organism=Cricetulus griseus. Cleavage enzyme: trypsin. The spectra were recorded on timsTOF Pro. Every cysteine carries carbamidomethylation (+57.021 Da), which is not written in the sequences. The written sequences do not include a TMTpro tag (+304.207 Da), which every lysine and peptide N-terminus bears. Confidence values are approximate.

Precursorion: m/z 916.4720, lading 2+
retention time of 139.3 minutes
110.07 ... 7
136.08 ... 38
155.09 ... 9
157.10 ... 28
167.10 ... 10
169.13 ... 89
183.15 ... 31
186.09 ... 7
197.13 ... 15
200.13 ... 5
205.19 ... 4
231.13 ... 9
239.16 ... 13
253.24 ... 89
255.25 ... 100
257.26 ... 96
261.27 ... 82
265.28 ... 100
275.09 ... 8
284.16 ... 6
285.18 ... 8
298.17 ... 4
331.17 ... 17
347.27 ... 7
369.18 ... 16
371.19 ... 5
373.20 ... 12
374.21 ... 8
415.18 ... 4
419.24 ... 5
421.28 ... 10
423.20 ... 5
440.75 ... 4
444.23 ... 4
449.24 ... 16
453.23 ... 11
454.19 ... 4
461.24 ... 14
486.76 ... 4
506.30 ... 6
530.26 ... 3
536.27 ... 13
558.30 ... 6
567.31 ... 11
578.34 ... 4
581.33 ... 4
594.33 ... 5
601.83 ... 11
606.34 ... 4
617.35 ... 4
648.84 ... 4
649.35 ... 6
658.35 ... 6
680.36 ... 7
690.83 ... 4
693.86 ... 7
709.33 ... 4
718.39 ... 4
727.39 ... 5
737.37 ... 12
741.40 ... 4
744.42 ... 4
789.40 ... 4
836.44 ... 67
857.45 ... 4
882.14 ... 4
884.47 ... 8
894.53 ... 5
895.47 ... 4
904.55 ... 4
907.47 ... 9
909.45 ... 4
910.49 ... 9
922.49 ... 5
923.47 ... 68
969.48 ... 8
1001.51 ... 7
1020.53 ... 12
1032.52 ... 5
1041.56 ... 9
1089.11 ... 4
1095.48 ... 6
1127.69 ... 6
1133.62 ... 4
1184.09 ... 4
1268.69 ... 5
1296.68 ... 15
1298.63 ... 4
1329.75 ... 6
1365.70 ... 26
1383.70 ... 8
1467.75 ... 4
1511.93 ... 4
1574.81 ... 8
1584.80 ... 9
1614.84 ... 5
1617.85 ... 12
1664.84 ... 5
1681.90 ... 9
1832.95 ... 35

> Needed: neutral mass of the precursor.
1830.929 Da, calculated as (m/z − 1.00728) × 2.

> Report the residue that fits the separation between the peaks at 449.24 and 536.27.
The step is 87.03; serine (S) has residue mass 87.03 and matches it.

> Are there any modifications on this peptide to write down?
No, there is none to report.

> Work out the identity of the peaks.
[(136.08, "immonium Y"), (371.19, "int(SPVS)"), (374.21, "int(PLY)"), (449.24, "y_4"), (461.24, "int(SPLY)"), (536.27, "y_5"), (680.36, "b_4"), (737.37, "b_5"), (836.44, "b_6"), (907.47, "parent-H2O++"), (923.47, "b_7"), (1020.53, "b_8"), (1133.62, "b_9"), (1268.69, "a_10"), (1296.68, "b_10"), (1365.70, "b_11-H2O"), (1383.70, "b_11")]

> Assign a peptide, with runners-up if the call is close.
{"NSSSGVSPLYSPVSF": "almost certain"}

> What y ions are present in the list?
y4 and y5.

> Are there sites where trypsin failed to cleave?
Missed cleavages: none.